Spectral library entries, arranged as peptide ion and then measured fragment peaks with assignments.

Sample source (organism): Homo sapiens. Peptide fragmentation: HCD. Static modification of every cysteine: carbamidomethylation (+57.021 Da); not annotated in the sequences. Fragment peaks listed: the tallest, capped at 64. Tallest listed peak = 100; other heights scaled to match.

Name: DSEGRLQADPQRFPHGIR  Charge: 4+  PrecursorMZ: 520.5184
x=110.071, I=19, assignment=imm H;
x=120.081, I=21, assignment=imm F;
x=129.102, I=36;
x=130.050, I=12;
x=130.086, I=6;
x=136.075, I=59;
x=147.112, I=5;
x=149.044, I=6;
x=167.055, I=19;
x=175.071, I=28, assignment=a2;
x=175.119, I=16, assignment=y1;
x=187.144, I=11;
x=203.066, I=8, assignment=b2;
x=212.102, I=12;
x=215.138, I=8;
x=239.094, I=5;
x=240.096, I=9;
x=247.106, I=6;
x=272.171, I=12;
x=286.150, I=6;
x=290.166, I=5;
x=298.679, I=5;
x=299.061, I=48;
x=301.058, I=22;
x=332.196, I=5;
x=344.975, I=6;
x=345.224, I=8, assignment=y3;
x=345.975, I=7;
x=360.027, I=7;
x=369.876, I=30, assignment=y9^3+;
x=385.256, I=6;
x=399.242, I=11;
x=399.734, I=5;
x=400.228, I=14;
x=416.036, I=14;
x=417.034, I=7;
x=482.273, I=7;
x=483.270, I=5;
x=497.233, I=9;
x=499.297, I=5;
x=510.267, I=6;
x=511.260, I=27;
x=513.765, I=17;
x=545.760, I=42;
x=554.311, I=100, assignment=y9^2+;
x=579.329, I=8, assignment=y5;
x=582.335, I=12;
x=583.321, I=18, assignment=y15^3+;
x=596.352, I=5;
x=610.329, I=19;
x=620.996, I=5;
x=626.333, I=19, assignment=y16^3+;
x=641.336, I=13;
x=647.343, I=6, assignment=y11^2+;
x=652.831, I=5;
x=655.344, I=6, assignment=y17^3+;
x=734.357, I=6;
x=770.375, I=15;
x=797.486, I=5;
x=798.452, I=6;
x=857.416, I=8, assignment=b8;
x=972.440, I=5, assignment=b9;
x=993.465, I=5;
x=1090.512, I=5
Chance of being right: 99%